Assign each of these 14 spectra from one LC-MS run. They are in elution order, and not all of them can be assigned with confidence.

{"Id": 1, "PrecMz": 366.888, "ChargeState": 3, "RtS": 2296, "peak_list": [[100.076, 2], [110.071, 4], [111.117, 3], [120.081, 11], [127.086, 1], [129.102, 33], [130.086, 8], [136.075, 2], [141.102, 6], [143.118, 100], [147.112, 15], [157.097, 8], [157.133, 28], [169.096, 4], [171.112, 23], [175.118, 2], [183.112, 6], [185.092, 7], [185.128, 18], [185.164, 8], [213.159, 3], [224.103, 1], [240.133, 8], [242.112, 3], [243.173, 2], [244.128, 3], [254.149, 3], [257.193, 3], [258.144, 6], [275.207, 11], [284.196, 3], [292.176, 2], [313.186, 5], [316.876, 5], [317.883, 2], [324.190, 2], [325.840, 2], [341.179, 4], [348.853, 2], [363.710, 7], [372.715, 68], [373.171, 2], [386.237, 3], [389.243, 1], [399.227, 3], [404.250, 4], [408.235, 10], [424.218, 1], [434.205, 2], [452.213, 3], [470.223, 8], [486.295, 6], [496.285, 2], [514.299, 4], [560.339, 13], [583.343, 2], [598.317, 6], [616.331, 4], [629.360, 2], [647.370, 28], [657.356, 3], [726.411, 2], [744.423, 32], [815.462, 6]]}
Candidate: AVIAPSGVEKK [very strong]
Calculated monoisotopic mass: 1097.6445 Da
From protein: NADH dehydrogenase [ubiquinone] 1 beta subcomplex subunit 11, mitochondrial (Ndufb11, O09111)
Precursor neutral mass: 1097.642 Da
Explained peaks: y1 at 147.112, y2 at 275.207, y3 at 404.250, y5 at 560.339, y6 at 647.370, y6^2+ at 324.190, y7 at 744.423, y7^2+ at 372.715, y8 at 815.462, y8^2+ at 408.235, b2 at 171.112, b3 at 284.196, y1-H2O at 129.102, y1-NH3 at 130.086, y3-H2O at 386.237, y4-NH3 at 486.295, y6-H2O at 629.360, y7-H2O at 726.411, y7-H2O^2+ at 363.710, y8-H2O^2+ at 399.227, a2 at 143.118, internal AP-CO at 141.102, internal GV at 157.097, internal IA-CO at 157.133, internal AP at 169.096, internal PS at 185.092, internal IA at 185.128, internal VI-CO at 185.164, internal VI at 213.159, internal PSG-H2O at 224.103, internal EK-H2O at 240.133, internal PSG at 242.112, internal SGV at 244.128, internal EK at 258.144, internal PSGV at 341.179, internal SGVE at 373.171, internal PSGVE at 470.223, internal PSGVEK at 598.317

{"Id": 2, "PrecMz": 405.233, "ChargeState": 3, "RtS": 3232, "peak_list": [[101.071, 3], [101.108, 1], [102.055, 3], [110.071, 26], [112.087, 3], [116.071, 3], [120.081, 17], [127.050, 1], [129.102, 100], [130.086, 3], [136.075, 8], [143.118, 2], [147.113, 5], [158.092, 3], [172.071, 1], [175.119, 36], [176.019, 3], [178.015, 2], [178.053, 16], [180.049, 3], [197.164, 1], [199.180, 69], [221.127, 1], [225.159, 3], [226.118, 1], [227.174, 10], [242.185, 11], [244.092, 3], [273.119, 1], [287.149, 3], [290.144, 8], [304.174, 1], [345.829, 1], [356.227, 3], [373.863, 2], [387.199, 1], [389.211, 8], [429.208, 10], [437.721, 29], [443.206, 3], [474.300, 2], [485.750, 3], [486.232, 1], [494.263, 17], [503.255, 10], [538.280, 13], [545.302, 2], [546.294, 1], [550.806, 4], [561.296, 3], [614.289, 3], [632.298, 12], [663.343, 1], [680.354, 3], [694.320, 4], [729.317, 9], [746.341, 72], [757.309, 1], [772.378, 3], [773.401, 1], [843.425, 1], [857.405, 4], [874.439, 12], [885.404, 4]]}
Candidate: LILKNENVDR [very strong]
Calculated monoisotopic mass: 1212.6826 Da
Precursor neutral mass: 1212.677 Da
Explained peaks: y1 at 175.119, y2 at 290.144, y3 at 389.211, y4 at 503.255, y5 at 632.298, y6 at 746.341, y7 at 874.439, y7^2+ at 437.721, y8^2+ at 494.263, y9^2+ at 550.806, b2 at 227.174, y1-NH3 at 158.092, y2-NH3 at 273.119, y4-NH3 at 486.232, y5-H2O at 614.289, y6-NH3 at 729.317, y7-NH3 at 857.405, y7-NH3^2+ at 429.208, y8-NH3^2+ at 485.750, a2 at 199.180, internal LK at 242.185, internal NE at 244.092, internal LKN at 356.227, imm K at 101.108, imm E at 102.055, imm R-NH3 at 112.087

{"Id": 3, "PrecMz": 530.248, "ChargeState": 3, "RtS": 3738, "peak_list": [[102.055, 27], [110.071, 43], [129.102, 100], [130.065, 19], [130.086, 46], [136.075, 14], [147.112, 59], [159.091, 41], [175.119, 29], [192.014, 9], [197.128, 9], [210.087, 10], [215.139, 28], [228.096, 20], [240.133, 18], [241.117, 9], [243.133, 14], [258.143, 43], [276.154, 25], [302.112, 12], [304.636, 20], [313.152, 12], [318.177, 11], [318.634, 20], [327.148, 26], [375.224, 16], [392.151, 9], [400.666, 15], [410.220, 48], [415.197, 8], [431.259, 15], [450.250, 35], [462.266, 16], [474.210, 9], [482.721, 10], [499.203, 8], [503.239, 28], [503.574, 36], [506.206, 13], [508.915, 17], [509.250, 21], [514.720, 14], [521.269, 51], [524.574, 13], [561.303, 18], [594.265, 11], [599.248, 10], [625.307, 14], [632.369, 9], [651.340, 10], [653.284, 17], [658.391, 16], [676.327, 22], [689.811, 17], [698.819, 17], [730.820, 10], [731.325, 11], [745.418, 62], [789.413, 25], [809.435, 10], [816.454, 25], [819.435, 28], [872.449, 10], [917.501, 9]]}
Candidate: KEEEHM[Oxidation]IDWVEK [very strong]
Calculated monoisotopic mass: 1587.7239 Da
From protein: ATP synthase peripheral stalk subunit b, mitochondrial (Atp5pb, Q9CQQ7)
Precursor neutral mass: 1587.722 Da
Explained peaks: y1 at 147.112, y2 at 276.154, y3 at 375.224, y4 at 561.303, y5 at 676.327, y6 at 789.413, y11^2+ at 730.820, b2 at 258.143, b5 at 653.284, b5^2+ at 327.148, b6^2+ at 400.666, b8^2+ at 514.720, y1-H2O at 129.102, y1-NH3 at 130.086, y7-CH4SO at 872.449, y11-CH4SO^2+ at 698.819, b2-H2O at 240.133, b2-NH3 at 241.117, b4-NH3 at 499.203, b5-NH3^2+ at 318.634, b6-NH3^2+ at 392.151, b8-NH3^2+ at 506.206, b9-NH3^2+ at 599.248, precursor-CH4SO^3+ at 508.915, precursor-NH3^3+ at 524.574, internal IDW at 415.197, imm E at 102.055, imm H at 110.071, imm W at 159.091, precursor-CH4SO^3+ 13C at 509.250, y11^2+ 13C at 731.325

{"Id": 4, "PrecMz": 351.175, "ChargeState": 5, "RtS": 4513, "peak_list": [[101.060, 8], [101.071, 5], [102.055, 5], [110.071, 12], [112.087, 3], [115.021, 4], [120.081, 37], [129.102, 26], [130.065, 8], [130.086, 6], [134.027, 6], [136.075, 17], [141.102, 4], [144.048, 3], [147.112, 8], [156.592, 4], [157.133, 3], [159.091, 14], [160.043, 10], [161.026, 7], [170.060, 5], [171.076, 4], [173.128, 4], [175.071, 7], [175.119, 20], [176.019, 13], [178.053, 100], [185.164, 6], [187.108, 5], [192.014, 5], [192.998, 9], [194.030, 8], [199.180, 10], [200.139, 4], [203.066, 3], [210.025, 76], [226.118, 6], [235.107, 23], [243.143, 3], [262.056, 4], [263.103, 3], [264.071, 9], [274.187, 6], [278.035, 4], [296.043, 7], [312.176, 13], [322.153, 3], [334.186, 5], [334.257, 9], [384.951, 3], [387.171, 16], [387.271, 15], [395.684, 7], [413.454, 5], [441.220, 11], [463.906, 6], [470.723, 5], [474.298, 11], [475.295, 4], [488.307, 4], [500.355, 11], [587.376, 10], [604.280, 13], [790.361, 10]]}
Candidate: TDFDKNKIWYEHR [strong]
Calculated monoisotopic mass: 1750.8427 Da
Precursor neutral mass: 1750.839 Da
Explained peaks: y1 at 175.119, y2 at 312.176, y2^2+ at 156.592, y3 at 441.220, y4 at 604.280, y5 at 790.361, y5^2+ at 395.684, y5-NH3^2+ at 387.171, imm E at 102.055, imm H at 110.071, imm R-NH3 at 112.087, imm F at 120.081, imm Y at 136.075, imm W at 159.091

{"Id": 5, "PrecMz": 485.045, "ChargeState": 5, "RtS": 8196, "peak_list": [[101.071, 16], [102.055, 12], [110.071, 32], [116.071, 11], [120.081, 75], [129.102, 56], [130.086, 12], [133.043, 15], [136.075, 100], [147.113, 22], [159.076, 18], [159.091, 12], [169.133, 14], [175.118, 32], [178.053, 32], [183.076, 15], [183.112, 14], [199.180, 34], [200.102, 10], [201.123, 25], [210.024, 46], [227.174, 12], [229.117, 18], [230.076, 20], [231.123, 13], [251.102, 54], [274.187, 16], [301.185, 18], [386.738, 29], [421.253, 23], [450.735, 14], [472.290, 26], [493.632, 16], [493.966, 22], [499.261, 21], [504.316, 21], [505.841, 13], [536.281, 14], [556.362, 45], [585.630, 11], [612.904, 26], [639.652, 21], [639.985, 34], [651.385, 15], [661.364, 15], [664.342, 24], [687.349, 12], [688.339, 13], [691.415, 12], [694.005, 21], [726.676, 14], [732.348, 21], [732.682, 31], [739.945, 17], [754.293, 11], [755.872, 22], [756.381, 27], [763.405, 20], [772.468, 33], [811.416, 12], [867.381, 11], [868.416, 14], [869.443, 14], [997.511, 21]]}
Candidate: LLDYYDKHFTQPHVQDFVR [very strong]
Calculated monoisotopic mass: 2420.1913 Da
From protein: Malonate--CoA ligase ACSF3, mitochondrial (Acsf3, Q3URE1)
Precursor neutral mass: 2420.189 Da
Explained peaks: y1 at 175.118, y2 at 274.187, y3 at 421.253, y4 at 536.281, y5 at 664.342, y6 at 763.405, y7^2+ at 450.735, y8 at 997.511, y8^2+ at 499.261, y11^2+ at 687.349, y12^2+ at 755.872, y15^3+ at 639.652, y16^3+ at 694.005, y17^3+ at 732.348, b2 at 227.174, y13-NH3^2+ at 811.416, a2 at 199.180, imm Q at 101.071, imm H at 110.071, imm F at 120.081, imm Y at 136.075, y15^3+ 13C at 639.985, y17^3+ 13C at 732.682, y12^2+ 13C at 756.381

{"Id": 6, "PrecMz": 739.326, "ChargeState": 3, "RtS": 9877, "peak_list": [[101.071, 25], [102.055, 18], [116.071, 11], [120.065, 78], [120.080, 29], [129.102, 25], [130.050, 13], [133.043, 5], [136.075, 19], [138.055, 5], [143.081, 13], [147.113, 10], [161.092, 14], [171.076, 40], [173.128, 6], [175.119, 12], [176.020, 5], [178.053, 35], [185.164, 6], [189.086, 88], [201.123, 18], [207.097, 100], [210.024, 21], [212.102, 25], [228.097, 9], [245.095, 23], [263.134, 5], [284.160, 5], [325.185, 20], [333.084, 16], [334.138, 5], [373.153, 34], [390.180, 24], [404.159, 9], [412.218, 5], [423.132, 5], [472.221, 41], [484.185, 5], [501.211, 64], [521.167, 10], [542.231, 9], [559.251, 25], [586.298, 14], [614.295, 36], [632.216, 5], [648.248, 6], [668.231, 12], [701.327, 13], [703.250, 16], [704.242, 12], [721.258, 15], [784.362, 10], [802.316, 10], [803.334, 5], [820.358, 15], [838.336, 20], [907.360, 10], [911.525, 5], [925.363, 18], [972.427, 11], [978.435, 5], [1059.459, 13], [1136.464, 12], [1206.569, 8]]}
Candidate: STGC[Carbamidomethyl]DFAVSPNLM[Oxidation]PM[Oxidation]QQIST [strong]
Calculated monoisotopic mass: 2214.9595 Da
From protein: Succinyl-CoA:3-ketoacid coenzyme A transferase 1, mitochondrial (Oxct1, Q9D0K2)
Precursor neutral mass: 2214.956 Da
Explained peaks: y1 at 120.065, y2 at 207.097, b2 at 189.086, b5 at 521.167, b6 at 668.231, b8 at 838.336, b9 at 925.363, b11 at 1136.464, y1-H2O at 102.055, b2-H2O at 171.076, b3-H2O at 228.097, b7-H2O at 721.258, b9-H2O at 907.360, a2 at 161.092, internal VSP at 284.160, internal PNL at 325.185, internal GC[Carbamidomethyl]D at 333.084, internal DFA at 334.138, internal PM[Oxidation]Q at 373.153, internal M[Oxidation]QQ at 404.159, internal SPNL at 412.218, internal C[Carbamidomethyl]DF at 423.132, internal PNLM[Oxidation] at 472.221, internal PM[Oxidation]QQ at 501.211, internal PM[Oxidation]QQI at 614.295, internal PM[Oxidation]QQIS at 701.327, imm Q at 101.071, imm F at 120.080, imm C(cam) at 133.043

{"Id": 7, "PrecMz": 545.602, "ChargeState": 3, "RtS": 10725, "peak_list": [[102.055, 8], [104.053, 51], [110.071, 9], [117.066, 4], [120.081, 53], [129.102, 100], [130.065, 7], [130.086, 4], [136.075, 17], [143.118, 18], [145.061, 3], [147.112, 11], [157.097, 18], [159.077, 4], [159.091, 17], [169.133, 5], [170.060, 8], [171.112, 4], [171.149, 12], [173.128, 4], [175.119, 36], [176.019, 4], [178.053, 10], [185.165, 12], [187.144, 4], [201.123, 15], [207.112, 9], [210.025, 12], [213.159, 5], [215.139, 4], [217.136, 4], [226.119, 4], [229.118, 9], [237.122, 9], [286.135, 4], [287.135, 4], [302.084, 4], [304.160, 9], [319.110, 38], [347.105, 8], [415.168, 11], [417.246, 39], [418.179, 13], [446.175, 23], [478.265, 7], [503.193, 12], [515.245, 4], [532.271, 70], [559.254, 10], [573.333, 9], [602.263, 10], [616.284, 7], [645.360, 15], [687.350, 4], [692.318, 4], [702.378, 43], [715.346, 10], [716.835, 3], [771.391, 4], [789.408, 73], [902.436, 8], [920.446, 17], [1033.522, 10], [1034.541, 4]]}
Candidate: DLGVFIPAPM[Oxidation]AQGM[Oxidation]R [moderate]
Precursor neutral mass: 1633.784 Da
Explained peaks: y1 at 175.119, b2 at 229.118, b3 at 286.135, b5 at 532.271, b6 at 645.360, a2 at 201.123, internal LGVF at 417.246, imm M at 104.053, imm F at 120.081

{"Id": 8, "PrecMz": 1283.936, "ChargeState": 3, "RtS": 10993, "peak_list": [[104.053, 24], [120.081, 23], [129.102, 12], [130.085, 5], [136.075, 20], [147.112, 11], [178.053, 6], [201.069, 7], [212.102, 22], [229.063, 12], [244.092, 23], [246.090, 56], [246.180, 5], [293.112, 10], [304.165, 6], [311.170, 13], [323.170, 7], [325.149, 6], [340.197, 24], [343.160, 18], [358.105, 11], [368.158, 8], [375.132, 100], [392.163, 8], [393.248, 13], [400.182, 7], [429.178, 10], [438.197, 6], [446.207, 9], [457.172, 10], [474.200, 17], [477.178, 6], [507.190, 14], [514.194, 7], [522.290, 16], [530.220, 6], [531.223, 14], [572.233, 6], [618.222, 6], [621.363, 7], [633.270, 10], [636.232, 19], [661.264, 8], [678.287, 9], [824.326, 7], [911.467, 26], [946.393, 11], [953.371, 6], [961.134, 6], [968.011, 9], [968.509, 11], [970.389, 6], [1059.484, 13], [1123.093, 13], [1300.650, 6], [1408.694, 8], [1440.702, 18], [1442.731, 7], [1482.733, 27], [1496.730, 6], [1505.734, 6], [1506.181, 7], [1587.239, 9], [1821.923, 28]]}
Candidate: MNEVGFYEPFM[Oxidation]DEPNVIPNKPYTEEELVEFVK [strong]
Calculated monoisotopic mass: 3848.7841 Da
From protein: Calsequestrin-2 (Casq2, O09161)
Precursor neutral mass: 3848.786 Da
Explained peaks: y1 at 147.112, y2 at 246.180, y3 at 393.248, y4 at 522.290, y5 at 621.363, y12 at 1482.733, y15 at 1821.923, y15^2+ at 911.467, y16^2+ at 968.011, y19^2+ at 1123.093, y24^2+ at 1440.702, b2 at 246.090, b3 at 375.132, b4 at 474.200, b5 at 531.223, b6 at 678.287, b8 at 970.389, y1-H2O at 129.102, y1-NH3 at 130.085, y24-CH4SO^2+ at 1408.694, b2-NH3 at 229.063, b3-NH3 at 358.105, b4-NH3 at 457.172, b5-NH3 at 514.194, b6-NH3 at 661.264, b7-NH3 at 824.326, b8-NH3 at 953.371, a4 at 446.207, internal PN at 212.102, internal NE at 244.092, internal YE at 293.112, internal VGF at 304.165, internal PNV at 311.170, internal NEV-H2O at 325.149, internal PNK at 340.197, internal NEV at 343.160, internal GFY at 368.158, internal PFM[Oxidation] at 392.163, internal NEVG at 400.182, internal PFM[Oxidation]D at 507.190, internal PFM[Oxidation]DE at 636.232, imm M at 104.053, imm F at 120.081, imm Y at 136.075, y16^2+ 13C at 968.509

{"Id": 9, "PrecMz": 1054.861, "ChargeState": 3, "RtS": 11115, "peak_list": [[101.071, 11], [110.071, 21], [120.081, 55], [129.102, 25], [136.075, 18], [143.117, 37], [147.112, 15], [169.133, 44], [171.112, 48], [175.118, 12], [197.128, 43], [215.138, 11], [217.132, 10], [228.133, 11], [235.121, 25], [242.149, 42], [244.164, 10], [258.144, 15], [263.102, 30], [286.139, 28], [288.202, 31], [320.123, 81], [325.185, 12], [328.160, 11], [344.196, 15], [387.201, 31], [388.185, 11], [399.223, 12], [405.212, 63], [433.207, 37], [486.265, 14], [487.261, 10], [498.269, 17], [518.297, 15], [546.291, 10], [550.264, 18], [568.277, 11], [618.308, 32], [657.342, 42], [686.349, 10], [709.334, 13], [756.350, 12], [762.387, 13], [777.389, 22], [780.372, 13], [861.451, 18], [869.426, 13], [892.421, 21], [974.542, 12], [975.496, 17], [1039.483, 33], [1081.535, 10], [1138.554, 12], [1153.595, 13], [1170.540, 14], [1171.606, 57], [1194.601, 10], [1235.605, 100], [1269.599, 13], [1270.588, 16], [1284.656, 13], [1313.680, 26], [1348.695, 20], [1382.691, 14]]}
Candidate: FDGILGMGYPHISVNNVLPVFDNLM[Oxidation]QQK [strong]
Calculated monoisotopic mass: 3161.5678 Da
Precursor neutral mass: 3161.561 Da
Explained peaks: y1 at 147.112, y4 at 550.264, y6 at 777.389, y7 at 892.421, y8 at 1039.483, y9 at 1138.554, y10 at 1235.605, y10^2+ at 618.308, y11 at 1348.695, b2 at 263.102, b3 at 320.123, b4 at 433.207, b5 at 546.291, y1-H2O at 129.102, y2-NH3 at 258.144, y4-CH4SO at 486.265, y10-CH4SO at 1171.606, b11-H2O at 1170.540, a4 at 405.212, a5 at 518.297, internal DGI at 286.139, internal VNN at 328.160, internal PVF at 344.196, internal DGIL at 399.223, internal PVFDNL at 686.349, imm Q at 101.071, imm H at 110.071, imm F at 120.081, imm Y at 136.075

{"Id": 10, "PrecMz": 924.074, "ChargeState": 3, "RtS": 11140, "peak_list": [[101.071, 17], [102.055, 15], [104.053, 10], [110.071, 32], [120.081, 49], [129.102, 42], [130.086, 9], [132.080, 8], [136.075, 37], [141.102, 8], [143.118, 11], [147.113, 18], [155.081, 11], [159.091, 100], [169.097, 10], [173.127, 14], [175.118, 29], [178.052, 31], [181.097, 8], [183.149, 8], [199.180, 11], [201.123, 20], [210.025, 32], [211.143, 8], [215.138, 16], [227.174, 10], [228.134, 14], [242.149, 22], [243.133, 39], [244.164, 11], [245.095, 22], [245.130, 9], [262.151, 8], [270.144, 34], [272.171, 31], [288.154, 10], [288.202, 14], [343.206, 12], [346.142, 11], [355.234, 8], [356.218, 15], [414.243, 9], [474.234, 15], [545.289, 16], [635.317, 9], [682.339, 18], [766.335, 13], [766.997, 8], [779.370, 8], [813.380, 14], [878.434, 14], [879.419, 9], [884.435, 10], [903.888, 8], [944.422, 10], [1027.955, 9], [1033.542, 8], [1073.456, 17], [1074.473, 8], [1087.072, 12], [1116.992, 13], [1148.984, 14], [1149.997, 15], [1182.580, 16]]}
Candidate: SSLWPM[Oxidation]TFGLAC[Carbamidomethyl]C[Carbamidomethyl]AVEMMHMAAPR [strong]
Calculated monoisotopic mass: 2769.2028 Da
Precursor neutral mass: 2769.200 Da
Explained peaks: y1 at 175.118, y2 at 272.171, y3 at 343.206, y4 at 414.243, y5 at 545.289, y6 at 682.339, y7 at 813.380, y8 at 944.422, y9 at 1073.456, y20^2+ at 1148.984, b3 at 288.154, b4 at 474.234, y20-CH4SO^2+ at 1116.992, b3-H2O at 270.144, internal GLA at 242.149, internal PM[Oxidation]T at 346.142, imm E at 102.055, imm M at 104.053, imm H at 110.071, imm F at 120.081, imm W at 159.091

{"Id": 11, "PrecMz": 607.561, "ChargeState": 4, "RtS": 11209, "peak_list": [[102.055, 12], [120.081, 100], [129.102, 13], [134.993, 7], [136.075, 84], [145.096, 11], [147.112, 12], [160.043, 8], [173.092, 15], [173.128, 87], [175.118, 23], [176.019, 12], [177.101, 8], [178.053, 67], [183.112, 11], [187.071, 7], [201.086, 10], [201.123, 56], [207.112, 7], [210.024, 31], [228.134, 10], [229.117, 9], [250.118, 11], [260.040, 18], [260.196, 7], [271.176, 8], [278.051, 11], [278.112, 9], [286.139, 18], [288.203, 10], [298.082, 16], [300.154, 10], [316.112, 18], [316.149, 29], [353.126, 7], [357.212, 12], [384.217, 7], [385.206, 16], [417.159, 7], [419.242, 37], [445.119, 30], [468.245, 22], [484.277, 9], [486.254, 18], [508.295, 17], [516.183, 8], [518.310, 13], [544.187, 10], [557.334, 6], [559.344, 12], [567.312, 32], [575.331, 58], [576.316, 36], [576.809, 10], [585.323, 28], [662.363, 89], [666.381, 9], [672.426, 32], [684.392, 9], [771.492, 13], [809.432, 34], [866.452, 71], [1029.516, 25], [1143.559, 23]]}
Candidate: TVDIGVVTAEDALNYGFSGVMLR [very strong]
Calculated monoisotopic mass: 2426.2152 Da
From protein: NADH dehydrogenase [ubiquinone] iron-sulfur protein 2, mitochondrial (Ndufs2, Q91WD5)
Precursor neutral mass: 2426.215 Da
Explained peaks: y1 at 175.118, y2 at 288.203, y3 at 419.242, y4 at 518.310, y5 at 575.331, y6 at 662.363, y7 at 809.432, y8 at 866.452, y9 at 1029.516, y10 at 1143.559, b2 at 201.123, b3 at 316.149, b5 at 486.254, b6 at 585.323, b7 at 684.392, y2-NH3 at 271.176, b2-H2O at 183.112, b5-H2O at 468.245, b6-H2O at 567.312, b7-H2O at 666.381, a2 at 173.128, internal TA-CO at 145.096, internal TA at 173.092, internal DA at 187.071, internal AE at 201.086, internal LN at 228.134, internal DI at 229.117, internal NY-CO at 250.118, internal NY at 278.112, internal DIG at 286.139, internal DAL at 300.154, internal AED at 316.112, internal GVVT at 357.212, internal VDIG at 385.206, internal TAED at 417.159, imm E at 102.055, imm F at 120.081, imm Y at 136.075

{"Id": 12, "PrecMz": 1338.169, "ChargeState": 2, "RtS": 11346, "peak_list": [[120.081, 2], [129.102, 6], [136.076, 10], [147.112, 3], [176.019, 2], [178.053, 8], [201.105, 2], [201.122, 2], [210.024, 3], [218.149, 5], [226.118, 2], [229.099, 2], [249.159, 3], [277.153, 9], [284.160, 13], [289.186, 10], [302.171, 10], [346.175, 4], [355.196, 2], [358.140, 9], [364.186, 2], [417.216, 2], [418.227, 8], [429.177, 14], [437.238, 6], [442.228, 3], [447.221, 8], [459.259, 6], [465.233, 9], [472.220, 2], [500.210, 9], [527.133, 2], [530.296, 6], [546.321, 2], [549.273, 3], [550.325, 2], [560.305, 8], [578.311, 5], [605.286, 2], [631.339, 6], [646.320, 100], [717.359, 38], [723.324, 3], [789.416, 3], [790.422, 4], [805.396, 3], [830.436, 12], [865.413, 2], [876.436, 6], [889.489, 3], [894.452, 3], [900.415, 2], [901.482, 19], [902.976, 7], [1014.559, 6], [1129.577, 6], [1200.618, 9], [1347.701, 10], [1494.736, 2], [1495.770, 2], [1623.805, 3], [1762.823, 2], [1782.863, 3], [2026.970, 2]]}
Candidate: TSLYLASSASAEFFADIALAPMEAAK [very strong]
Calculated monoisotopic mass: 2674.3200 Da
From protein: Solute carrier family 25 member 3 (Slc25a3, Q8VEM8)
Precursor neutral mass: 2674.323 Da
Explained peaks: y1 at 147.112, y2 at 218.149, y3 at 289.186, y4 at 418.227, y5 at 549.273, y6 at 646.320, y7 at 717.359, y8 at 830.436, y9 at 901.482, y10 at 1014.559, y11 at 1129.577, y12 at 1200.618, y13 at 1347.701, y15 at 1623.805, y20 at 2026.970, b3 at 302.171, b4 at 465.233, b5 at 578.311, b9 at 894.452, y1-H2O at 129.102, y2-NH3 at 201.122, b3-H2O at 284.160, b4-H2O at 447.221, b5-H2O at 560.305, b6-H2O at 631.339, b8-H2O at 805.396, b9-H2O at 876.436, a4 at 437.238, a5 at 550.325, internal PM-CO at 201.105, internal PM at 229.099, internal LY-CO at 249.159, internal LY at 277.153, internal SLY-H2O at 346.175, internal PME at 358.140, internal SLY at 364.186, internal APME at 429.177, imm F at 120.081, imm Y at 136.076

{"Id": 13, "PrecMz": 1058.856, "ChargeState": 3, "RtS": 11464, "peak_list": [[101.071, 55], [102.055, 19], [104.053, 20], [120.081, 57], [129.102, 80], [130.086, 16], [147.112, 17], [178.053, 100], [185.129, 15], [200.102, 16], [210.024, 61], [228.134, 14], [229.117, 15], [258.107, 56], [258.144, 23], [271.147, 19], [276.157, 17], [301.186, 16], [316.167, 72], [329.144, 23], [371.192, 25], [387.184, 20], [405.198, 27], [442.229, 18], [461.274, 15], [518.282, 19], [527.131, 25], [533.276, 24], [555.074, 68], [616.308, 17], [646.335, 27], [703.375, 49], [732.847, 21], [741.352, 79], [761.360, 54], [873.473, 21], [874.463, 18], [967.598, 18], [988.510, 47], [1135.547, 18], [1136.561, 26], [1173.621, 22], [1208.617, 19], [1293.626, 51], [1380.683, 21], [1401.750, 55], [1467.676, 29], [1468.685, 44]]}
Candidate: EDPLKDLNDLAQELISSGTFNIDQIEEK [strong]
Calculated monoisotopic mass: 3173.5616 Da
From protein: Spectrin alpha chain, erythrocytic 1 (Spta1, P08032)
Precursor neutral mass: 3173.546 Da
Explained peaks: y1 at 147.112, y2 at 276.157, y3 at 405.198, y4 at 518.282, y5 at 646.335, y6 at 761.360, y7 at 874.463, y8 at 988.510, y9 at 1135.547, y11 at 1293.626, y12 at 1380.683, y13 at 1467.676, b13^2+ at 741.352, y1-H2O at 129.102, y1-NH3 at 130.086, y2-H2O at 258.144, y3-H2O at 387.184, b10-NH3 at 1136.561, b13-NH3^2+ at 732.847, a1 at 102.055, internal AQE at 329.144, internal QEL at 371.192, internal LAQE at 442.229, imm Q at 101.071, imm F at 120.081, y13 13C at 1468.685

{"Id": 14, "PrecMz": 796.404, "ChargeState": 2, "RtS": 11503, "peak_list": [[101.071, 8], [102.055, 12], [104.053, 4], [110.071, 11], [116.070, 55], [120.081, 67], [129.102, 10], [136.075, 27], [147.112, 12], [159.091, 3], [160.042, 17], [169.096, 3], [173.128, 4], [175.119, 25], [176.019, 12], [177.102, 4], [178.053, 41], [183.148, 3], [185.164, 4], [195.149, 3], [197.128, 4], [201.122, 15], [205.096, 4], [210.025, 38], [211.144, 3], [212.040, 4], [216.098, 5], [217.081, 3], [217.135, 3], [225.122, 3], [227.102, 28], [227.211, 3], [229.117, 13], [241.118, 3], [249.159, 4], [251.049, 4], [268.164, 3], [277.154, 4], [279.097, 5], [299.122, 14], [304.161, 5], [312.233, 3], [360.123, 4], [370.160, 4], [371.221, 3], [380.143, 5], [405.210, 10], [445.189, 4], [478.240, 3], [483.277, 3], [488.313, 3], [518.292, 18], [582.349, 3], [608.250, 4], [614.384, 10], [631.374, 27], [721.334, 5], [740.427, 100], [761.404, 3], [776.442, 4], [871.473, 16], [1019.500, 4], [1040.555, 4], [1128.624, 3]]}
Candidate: AETLSAEMQILTER [strong]
Calculated monoisotopic mass: 1590.7923 Da
From protein: Hyaluronan mediated motility receptor (Hmmr, Q00547)
Precursor neutral mass: 1590.793 Da
Explained peaks: y1 at 175.119, y2 at 304.161, y3 at 405.210, y4 at 518.292, y5 at 631.374, imm Q at 101.071, imm E at 102.055, imm M at 104.053

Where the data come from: Species listed for the study: Homo sapiens and Mus musculus. For digestion, trypsin was used. The data come from Q Exactive.